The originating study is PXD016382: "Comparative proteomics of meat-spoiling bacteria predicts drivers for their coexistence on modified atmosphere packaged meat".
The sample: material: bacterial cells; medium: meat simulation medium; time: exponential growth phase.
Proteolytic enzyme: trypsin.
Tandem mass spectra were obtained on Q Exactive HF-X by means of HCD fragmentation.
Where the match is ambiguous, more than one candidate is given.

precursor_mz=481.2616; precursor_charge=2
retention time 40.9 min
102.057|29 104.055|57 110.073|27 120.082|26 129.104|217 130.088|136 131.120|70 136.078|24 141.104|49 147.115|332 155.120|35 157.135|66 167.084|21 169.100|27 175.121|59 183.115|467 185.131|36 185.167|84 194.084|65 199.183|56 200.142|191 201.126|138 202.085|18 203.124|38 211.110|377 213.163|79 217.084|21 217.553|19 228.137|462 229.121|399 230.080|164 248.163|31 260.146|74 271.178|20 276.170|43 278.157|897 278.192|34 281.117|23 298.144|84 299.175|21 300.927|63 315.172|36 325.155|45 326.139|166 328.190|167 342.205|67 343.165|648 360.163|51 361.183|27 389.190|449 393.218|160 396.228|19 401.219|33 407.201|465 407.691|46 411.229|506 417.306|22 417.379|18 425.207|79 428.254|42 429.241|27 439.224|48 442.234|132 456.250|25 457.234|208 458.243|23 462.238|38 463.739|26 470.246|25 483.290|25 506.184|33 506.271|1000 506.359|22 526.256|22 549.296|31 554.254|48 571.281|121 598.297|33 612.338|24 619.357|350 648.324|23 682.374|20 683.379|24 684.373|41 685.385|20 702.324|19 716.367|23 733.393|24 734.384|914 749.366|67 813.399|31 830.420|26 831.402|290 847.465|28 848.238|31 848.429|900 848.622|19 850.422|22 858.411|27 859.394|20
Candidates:
- LNDIVEMK [99%]
Mods: none
Molecular formula: C41H72N10O14S
Calculated monoisotopic mass: 960.4950 Da
Matched intensity: 75%
Bonds covered: 7 of 7
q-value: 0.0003
Order not fixed by the main ion series: none
Explained peaks:
147.115 → y1
278.157 → y2
407.201 → y3
506.271 → y4
619.357 → y5
734.384 → y6
848.429 → y7
228.137 → b2
343.165 → b3
456.250 → b4
129.104 → y1-H2O
130.088 → y1-NH3
260.146 → y2-H2O
389.190 → y3-H2O
830.420 → y7-H2O
831.402 → y7-NH3
211.110 → b2-NH3
325.155 → b3-H2O
326.139 → b3-NH3
439.224 → b4-NH3
200.142 → a2
315.172 → a3
428.254 → a4
185.167 → int(IV-CO)
201.126 → int(DI-CO)
202.085 → int(ND-CO)
213.163 → int(IV)
229.121 → int(DI)
230.080 → int(ND)
328.190 → int(DIV)
342.205 → int(IVE)
360.163 → int(VEM)
442.234 → int(NDIV)
457.234 → int(DIVE)
102.057 → immonium E
104.055 → immonium M